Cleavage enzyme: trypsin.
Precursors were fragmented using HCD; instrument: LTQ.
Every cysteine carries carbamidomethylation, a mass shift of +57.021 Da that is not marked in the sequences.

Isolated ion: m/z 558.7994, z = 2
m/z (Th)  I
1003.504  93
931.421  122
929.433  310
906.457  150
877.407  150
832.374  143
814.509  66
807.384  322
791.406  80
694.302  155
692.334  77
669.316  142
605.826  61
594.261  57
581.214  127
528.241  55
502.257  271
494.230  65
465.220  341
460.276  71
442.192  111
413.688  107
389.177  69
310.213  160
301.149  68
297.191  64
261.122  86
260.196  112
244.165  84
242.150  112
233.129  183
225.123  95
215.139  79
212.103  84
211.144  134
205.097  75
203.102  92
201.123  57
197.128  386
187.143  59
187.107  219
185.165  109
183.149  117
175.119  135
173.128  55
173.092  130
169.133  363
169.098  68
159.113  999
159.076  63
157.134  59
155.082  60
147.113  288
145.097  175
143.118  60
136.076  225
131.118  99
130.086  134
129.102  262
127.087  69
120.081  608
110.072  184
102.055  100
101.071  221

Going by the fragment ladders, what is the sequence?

The precursor has m/z 558.7994 and charge 2+, which gives a neutral mass of 1115.584 Da.

y series from the C-terminal end, starting value H2O + H+ (19.018):
y1 147.113: +128.095 = K
y 581.214: +434.101 = an open gap
y 694.302: +113.088 = L/I
y 807.384: +113.082 = L/I
y 906.457: +99.073 = V
y 1003.504: +97.047 = P
End of the y ladder to MH+: 113.09 = L/I

Start at 1.007 (a proton) and follow the b series from the N-terminus:
b2 211.144: +210.137 = a gap (could be L/I + P, in either order)
b3 310.213: +99.069 = V

That gives LPVLL{434.101}K; these steps do not settle the rest. L is written for L/I.

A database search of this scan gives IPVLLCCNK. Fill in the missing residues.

434.101 Da is C[Carbamidomethyl]C[Carbamidomethyl]N, whose residues add up to 434.104.
Peptide mass: 1115.583 Da (calculated).

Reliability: 0.99
Peak annotations: 129.102 [y1-H2O], 130.086 [y1-NH3], 147.113 [y1], 183.149 [a2], 211.144 [b2], 310.213 [b3], 502.257 [y8²⁺], 581.214 [y4], 694.302 [y5], 807.384 [y6], 906.457 [y7], 1003.504 [y8]